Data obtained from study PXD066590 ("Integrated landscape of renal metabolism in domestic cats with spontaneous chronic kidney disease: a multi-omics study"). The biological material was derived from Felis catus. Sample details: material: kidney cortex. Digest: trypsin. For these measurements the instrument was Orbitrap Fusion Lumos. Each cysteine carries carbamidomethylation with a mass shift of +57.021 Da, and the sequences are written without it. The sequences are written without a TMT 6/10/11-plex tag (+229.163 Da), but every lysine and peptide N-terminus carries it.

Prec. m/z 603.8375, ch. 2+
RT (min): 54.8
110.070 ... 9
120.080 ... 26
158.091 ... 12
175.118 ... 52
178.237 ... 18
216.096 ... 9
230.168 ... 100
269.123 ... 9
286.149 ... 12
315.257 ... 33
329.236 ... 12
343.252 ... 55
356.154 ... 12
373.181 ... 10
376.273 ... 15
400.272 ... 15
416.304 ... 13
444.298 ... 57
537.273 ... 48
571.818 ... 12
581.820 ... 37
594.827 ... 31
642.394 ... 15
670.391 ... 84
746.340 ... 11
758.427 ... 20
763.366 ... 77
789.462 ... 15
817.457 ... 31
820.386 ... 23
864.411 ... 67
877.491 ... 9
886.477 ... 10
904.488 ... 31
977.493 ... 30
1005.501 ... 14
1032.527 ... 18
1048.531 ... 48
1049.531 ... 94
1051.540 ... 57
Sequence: LTPEFSQR
Probability: 99%
Lower-ranked matches: nothing close
Calculated monoisotopic mass: 1205.6607 Da
Error: -0.2 ppm
Explained intensity: 64%
Bonds covered: 6 of 7
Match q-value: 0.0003
Protein match: Glutathione S-transferase LANCL1 (LANCL1, A0ABI7Z5W9)
Organism: Felis catus
Neutral mass: 1205.660 Da
Interpreted peaks: 230.168 cleaved tag, 670.391 b(4), 763.366 y(6), 864.411 y(7), 444.298 b(2), 343.252 b(1), 175.118 y(1), 537.273 y(4), 315.257 a(1), 904.488 b(6), 594.827 precursor-H2O²⁺, 817.457 b(5), 120.080 immonium F, 789.462 a(5), 642.394 a(4), 416.304 a(2), 158.091 y(1)-NH3, 286.149 y(2)-NH3, 746.340 y(6)-NH3, 373.181 y(3)-NH3, 886.477 b(6)-H2O, 216.096 internal SQ